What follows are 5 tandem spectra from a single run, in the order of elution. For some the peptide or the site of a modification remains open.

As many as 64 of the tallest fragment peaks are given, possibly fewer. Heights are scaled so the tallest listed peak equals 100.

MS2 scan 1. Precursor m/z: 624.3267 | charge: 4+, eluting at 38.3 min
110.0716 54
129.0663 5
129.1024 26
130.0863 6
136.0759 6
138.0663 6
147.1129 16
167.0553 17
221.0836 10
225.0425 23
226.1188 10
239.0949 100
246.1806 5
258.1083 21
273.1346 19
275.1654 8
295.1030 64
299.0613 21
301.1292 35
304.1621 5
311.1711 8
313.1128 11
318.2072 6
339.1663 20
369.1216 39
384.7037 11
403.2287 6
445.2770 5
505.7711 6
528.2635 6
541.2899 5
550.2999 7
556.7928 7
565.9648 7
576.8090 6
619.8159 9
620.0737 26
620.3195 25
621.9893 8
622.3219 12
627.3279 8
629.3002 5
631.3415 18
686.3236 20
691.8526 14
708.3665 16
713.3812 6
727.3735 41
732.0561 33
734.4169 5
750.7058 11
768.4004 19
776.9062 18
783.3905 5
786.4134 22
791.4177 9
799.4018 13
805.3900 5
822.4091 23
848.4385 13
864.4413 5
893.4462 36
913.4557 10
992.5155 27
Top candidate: HYGGLTGLNKAETAAKHGEAQ(deam)VKI
Certainty: fairly high, 90%
Alternatives: none
Modifications: deamidation on Q21
Mass error: -8.0 ppm
Bond coverage: 12 of 23
Interpreted peaks:
H immonium 110.0716
y14(2+) 727.3735
b2 301.1292
y22(3+) 732.0561
precursor-17(4+) 620.0737
precursor-17(4+) 13C 620.3195
y23(3+) 786.4134
internal GEA 258.1083
b7 686.3236
a2 273.1346
y13(2+) 691.8526
y16(2+) 848.4385
b8 799.4018
b9 913.4557
y15(2+) 791.4177
precursor-18(4+) 619.8159
y16(3+) 565.9648
b11(2+) 556.7928
b5 528.2635
Y immonium 136.0759
y9(2+) 505.7711
y11(2+) 576.8090
b6 629.3002
y8-18 864.4413
y10(2+) 541.2899

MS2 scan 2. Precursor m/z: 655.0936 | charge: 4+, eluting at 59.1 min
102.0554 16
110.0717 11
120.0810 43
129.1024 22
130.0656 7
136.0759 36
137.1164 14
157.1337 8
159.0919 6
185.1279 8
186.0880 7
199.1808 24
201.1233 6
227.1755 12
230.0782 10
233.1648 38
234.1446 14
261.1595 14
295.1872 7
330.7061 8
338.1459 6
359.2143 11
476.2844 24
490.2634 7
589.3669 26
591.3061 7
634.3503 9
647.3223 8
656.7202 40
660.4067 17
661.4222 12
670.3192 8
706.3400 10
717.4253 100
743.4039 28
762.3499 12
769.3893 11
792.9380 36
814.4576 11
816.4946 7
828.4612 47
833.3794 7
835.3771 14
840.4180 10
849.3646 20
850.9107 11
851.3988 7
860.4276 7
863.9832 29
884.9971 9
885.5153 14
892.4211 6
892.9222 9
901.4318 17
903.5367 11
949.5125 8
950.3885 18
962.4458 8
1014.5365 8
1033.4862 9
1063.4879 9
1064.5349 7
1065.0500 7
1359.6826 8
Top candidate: FDVKETEIAVQ(deam)AKQPDVEEILSK
Certainty: low, 45%
Alternatives: FDVKETEIAVQAKQ(deam)PDVEEILSK (low, 45%)
The doubt is over which residue is modified.
Interpreted peaks for the leading candidate:
y15(2+) 828.4612
F immonium 120.0810
y14(2+) 792.9380
y13(2+) 743.4039
y5 589.3669
y1-18 129.1024
E immonium 102.0554
y2 234.1446
y11-18(2+) 634.3503
y16(2+) 884.9971
y17(2+) 949.5125
y19(2+) 1064.5349
b4 490.2634
y5(2+) 295.1872

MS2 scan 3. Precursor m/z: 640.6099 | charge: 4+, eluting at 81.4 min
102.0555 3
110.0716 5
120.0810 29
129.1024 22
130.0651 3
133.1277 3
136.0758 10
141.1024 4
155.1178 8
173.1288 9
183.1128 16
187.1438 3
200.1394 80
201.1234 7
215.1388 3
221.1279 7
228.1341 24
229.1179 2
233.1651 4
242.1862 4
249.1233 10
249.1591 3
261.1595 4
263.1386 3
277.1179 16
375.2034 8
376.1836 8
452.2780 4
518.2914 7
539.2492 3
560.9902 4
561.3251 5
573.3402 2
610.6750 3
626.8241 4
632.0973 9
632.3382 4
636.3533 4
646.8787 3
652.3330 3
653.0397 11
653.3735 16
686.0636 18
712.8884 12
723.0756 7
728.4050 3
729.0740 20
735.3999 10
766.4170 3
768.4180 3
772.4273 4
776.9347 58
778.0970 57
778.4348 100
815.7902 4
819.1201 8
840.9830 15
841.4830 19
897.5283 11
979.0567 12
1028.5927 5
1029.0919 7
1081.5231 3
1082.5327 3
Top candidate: NLFEVYLKPYFLEAYRPIRK
Certainty: high, 99%
Alternatives: none
Modifications: none
Mass error: +2.2 ppm
Bond coverage: 12 of 19
Interpreted peaks:
y18(3+) 13C 778.4348
a2 200.1394
y12(2+) 776.9347
y18(3+) 778.0970
F immonium 120.0810
b2 228.1341
y1-18 129.1024
y17(3+) 729.0740
y13(2+) 13C 841.4830
y16(3+) 686.0636
internal FE 277.1179
y15(3+) 13C 653.3735
y13(2+) 840.9830
y15(2+) 979.0567
y15(3+) 653.0397
y14(2+) 897.5283
Y immonium 136.0758
internal FE-28 249.1233
internal FEV 376.1836
b3 375.2034
y16(2+) 13C 1029.0919
internal EV-28 201.1234
y12(3+) 518.2914
y13(3+) 13C 561.3251
y16(2+) 1028.5927
internal LK 242.1862
y13(3+) 560.9902
y19(3+) 815.7902
precursor-17(4+) 636.3533
internal LF-28 233.1651
y7(2+) 452.2780
internal LF 261.1595
y11(2+) 728.4050
y10(2+) 646.8787
internal VY 263.1386
y12-17(2+) 768.4180
E immonium 102.0555
internal FEVY 539.2492
internal EV 229.1179
y9(2+) 573.3402

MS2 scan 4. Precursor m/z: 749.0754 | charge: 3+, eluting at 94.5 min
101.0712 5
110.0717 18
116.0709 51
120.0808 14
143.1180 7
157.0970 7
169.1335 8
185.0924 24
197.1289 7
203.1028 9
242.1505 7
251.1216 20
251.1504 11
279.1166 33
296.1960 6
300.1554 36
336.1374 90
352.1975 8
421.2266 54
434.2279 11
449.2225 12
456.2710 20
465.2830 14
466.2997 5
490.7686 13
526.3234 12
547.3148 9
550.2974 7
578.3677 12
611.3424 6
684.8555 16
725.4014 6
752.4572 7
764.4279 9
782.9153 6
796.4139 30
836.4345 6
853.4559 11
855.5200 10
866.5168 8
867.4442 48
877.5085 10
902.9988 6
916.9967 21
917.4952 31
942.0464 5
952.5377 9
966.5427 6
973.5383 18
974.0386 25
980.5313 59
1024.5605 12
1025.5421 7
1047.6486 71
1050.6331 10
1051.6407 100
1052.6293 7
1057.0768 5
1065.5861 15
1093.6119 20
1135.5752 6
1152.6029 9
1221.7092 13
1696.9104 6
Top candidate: RWLPAGDALLQM(ox)ITIHLPSP
Certainty: high, 99%
Alternatives: none
Modifications: oxidation on M12
Mass error: -2.0 ppm
Bond coverage: 14 of 19
Interpreted peaks:
b9 980.5313
y1 116.0709
b8 867.4442
y3 300.1554
b16(2+) 13C 917.4952
b7 796.4139
b17(2+) 13C 974.0386
y2-18 185.0924
b16(2+) 916.9967
b10 1093.6119
b3 456.2710
H immonium 110.0717
b17(2+) 973.5383
b12(2+) 684.8555
b19(2+) 1065.5861
internal ITIH 465.2830
b9(2+) 490.7686
y9 1024.5605
internal IH 251.1504
b8(2+) 434.2279
y8 877.5085
y2 203.1028
b10(2+) 547.3148
a9 952.5377
y7 764.4279
y10 1152.6029
internal TIH 352.1975
internal LQ 242.1505
y5 550.2974
y13(2+) 725.4014
y10-17 1135.5752
y14(2+) 782.9153
b11(2+) 611.3424
b19-17(2+) 1057.0768
Q immonium 101.0712

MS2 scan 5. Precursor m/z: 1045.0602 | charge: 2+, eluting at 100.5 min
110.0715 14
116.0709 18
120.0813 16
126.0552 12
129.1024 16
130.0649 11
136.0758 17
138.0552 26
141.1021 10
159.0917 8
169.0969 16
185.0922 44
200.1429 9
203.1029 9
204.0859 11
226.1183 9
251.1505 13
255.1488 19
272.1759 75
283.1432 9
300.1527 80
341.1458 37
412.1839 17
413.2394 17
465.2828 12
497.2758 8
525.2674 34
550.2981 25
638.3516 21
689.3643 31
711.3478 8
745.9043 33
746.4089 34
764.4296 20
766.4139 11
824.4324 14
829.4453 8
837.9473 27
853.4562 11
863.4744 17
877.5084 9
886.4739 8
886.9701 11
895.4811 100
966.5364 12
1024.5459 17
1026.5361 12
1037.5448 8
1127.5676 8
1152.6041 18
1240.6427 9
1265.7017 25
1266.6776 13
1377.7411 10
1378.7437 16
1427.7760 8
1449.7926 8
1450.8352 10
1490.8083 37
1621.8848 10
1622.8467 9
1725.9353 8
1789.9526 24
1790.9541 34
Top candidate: WLPAGDALLQM(ox)ITIHLPSP
Certainty: high, 99%
Alternatives: none
Modifications: oxidation on M11
Mass error: -0.9 ppm
Bond coverage: 13 of 18
Interpreted peaks:
b16(2+) 895.4811
y3 300.1527
a2 272.1759
y2-18 185.0922
internal PAGD 341.1458
b16 13C 1790.9541
y7-18 746.4089
internal PAGDAL 525.2674
y16-18(2+) 837.9473
y11 1265.7017
y5 550.2981
b16 1789.9526
y7 764.4296
y1 116.0709
y10 1152.6041
y4 413.2394
internal PAGDA 412.1839
y9 1024.5459
internal PA 169.0969
b8 824.4324
H immonium 110.0715
internal IH 251.1505
internal ITIH 465.2828
b16-17(2+) 886.9701
internal PA-28 141.1021
y15 1621.8848
internal PAG 226.1183
y8 877.5084
y2 203.1029
y13 1449.7926
b16-18(2+) 886.4739
W immonium 159.0917
b7 711.3478

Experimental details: organism=Homo sapiens. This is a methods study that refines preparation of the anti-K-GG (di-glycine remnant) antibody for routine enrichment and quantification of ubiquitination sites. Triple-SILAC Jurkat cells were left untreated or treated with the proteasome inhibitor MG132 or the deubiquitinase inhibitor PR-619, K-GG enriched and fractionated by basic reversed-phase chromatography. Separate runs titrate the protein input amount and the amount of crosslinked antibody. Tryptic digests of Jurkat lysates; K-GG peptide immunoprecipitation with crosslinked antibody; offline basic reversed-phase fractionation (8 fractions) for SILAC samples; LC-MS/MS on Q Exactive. Sample details: strain: Jurkat; extract: K-GG peptide immunoprecipitation; method: SILAC triple labelling (light/medium/heavy), basic reversed-phase fractionation; fraction: basic reversed-phase fraction 8. Peptides were fragmented with HCD.